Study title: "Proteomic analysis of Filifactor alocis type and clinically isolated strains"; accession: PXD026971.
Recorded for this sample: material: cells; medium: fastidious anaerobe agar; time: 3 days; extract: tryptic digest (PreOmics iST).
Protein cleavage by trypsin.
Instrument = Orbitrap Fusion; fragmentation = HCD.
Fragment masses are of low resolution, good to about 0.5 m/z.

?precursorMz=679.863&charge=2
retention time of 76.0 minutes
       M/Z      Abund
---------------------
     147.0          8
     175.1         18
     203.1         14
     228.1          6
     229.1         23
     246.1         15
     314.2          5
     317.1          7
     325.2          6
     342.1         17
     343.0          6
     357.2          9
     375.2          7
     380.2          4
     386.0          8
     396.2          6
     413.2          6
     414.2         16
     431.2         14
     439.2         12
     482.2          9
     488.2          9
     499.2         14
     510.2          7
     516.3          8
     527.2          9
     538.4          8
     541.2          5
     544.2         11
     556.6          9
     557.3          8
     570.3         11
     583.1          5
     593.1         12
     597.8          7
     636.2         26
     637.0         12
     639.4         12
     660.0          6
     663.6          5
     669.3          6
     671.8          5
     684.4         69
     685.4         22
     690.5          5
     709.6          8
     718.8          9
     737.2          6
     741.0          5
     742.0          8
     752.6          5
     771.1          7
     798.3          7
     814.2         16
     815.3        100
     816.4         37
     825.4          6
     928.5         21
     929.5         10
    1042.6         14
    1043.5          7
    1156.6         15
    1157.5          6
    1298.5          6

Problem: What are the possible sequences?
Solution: AMNNIMPVLEVK, firm, 99%

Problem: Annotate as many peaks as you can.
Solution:
147.0  y1
175.1  a2
203.1  b2
228.1  y2-18
229.1  y2-17
246.1  y2
317.1  b3
357.2  y3-18
375.2  y3
413.2  b4-18
414.2  b4-17
431.2  b4
488.2  y4
516.3  a5
527.2  b5-17
544.2  b5
570.3  y5-17
684.4  y6
685.4  y6 M+1
798.3  y7-17
815.3  y7
816.4  y7 M+1
928.5  y8
929.5  y8 M+1
1042.6  y9
1043.5  y9 M+1
1156.6  y10
1157.5  y10 M+1

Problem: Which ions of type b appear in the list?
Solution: b2, b3, b4 and b5.

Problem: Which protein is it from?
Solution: Small ribosomal subunit protein uS7 (rpsG, D6GR11), residues 65 to 76.

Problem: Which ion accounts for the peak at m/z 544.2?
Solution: Peak m/z 544.2 -> b5: the first 5 residues (AMNNI), charge 1+.

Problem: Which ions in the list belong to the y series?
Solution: y1, y2, y3, y4, y6, y7, y8, y9 and y10.